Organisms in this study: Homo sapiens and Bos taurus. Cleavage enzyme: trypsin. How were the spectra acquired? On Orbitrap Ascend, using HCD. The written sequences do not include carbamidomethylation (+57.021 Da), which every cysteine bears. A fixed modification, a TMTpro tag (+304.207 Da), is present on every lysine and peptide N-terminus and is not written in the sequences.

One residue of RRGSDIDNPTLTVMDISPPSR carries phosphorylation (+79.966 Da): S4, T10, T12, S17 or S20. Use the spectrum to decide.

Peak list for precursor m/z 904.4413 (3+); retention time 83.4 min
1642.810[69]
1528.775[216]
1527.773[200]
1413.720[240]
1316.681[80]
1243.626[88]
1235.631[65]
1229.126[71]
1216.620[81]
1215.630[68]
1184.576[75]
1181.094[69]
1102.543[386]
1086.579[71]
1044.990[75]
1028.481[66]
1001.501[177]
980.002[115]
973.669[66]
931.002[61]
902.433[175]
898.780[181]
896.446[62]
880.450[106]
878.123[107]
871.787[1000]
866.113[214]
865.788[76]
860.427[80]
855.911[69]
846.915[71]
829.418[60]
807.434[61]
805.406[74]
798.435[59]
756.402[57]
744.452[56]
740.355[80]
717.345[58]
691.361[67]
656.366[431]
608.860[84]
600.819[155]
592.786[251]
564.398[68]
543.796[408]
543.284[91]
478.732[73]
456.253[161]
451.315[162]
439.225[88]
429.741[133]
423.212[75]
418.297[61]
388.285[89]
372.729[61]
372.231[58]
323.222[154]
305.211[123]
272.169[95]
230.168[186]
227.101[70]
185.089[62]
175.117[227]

With the modification at S4, the peptide reads RRGS(ph)DIDNPTLTVMDISPPSR. The observation of b(7)++ at 592.786, y(13) at 1413.720 and y(14) at 1527.773 is consistent with S4 and inconsistent with T10. Agreement with b(7)++ at 592.786, y(10) at 1102.543 and y(13) at 1413.720 is found for S4 but not for T12. b(7)++ at 592.786, y(6) at 656.366 and y(10) at 1102.543 will fit S4 but will not fit S17.

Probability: 99%
Ions assigned: y(1) = 175.117, internal-SP = 185.089, intact tag = 305.211, b(4)-H3PO4++ = 372.231, b(5)-H3PO4++ = 429.741, y(4)-NH3 = 439.225, y(4) = 456.253, b(5)++ = 478.732, y(5) = 543.284, b(7)-H3PO4++ = 543.796, b(7)++ = 592.786, b(8)-H3PO4++ = 600.819, y(6) = 656.366, b(11)++ = 805.406, b(12)-H2O++ = 846.915, p-H3PO4+++ = 871.787, b(13)-H2O++ = 896.446, p-NH3+++ = 898.780, y(8) = 902.433, y(9) = 1001.501, b(15)++ = 1028.481, b(7)-H3PO4 = 1086.579, y(10) = 1102.543, y(11) = 1215.630, y(12) = 1316.681, y(13) = 1413.720, y(14) = 1527.773, y(14) isotope = 1528.775, y(15) = 1642.810